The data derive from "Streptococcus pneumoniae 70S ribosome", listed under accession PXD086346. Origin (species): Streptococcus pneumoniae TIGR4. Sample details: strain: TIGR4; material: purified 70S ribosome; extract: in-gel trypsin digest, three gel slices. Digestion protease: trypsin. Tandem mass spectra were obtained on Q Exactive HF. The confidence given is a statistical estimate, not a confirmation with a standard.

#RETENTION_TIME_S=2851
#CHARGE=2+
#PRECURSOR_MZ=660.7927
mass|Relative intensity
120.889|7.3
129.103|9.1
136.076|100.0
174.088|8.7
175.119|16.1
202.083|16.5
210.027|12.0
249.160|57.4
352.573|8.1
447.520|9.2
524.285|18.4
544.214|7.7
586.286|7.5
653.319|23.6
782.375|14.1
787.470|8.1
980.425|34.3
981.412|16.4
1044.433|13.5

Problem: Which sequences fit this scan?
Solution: YLDM[Oxidation]EESYVR
Confidence: 99%

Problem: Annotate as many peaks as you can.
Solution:
- 175.119: y1
- 524.285: y4
- 653.319: y5
- 782.375: y6
- 1044.433: y8
- 249.160: a2
- 136.076: immonium Y

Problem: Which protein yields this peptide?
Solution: Penicillin-binding protein 2x (pbpX, P14677), residues 129 to 138.

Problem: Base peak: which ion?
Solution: m/z: 136.076 | Ion: immonium Y | Description: the immonium ion of tyrosine

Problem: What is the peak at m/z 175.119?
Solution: That's y1 at m/z 175.119, in other words the last residue (R), charge 1+.

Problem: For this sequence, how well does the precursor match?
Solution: From the calculated m/z, 660.7925, an error of +0.4 ppm follows.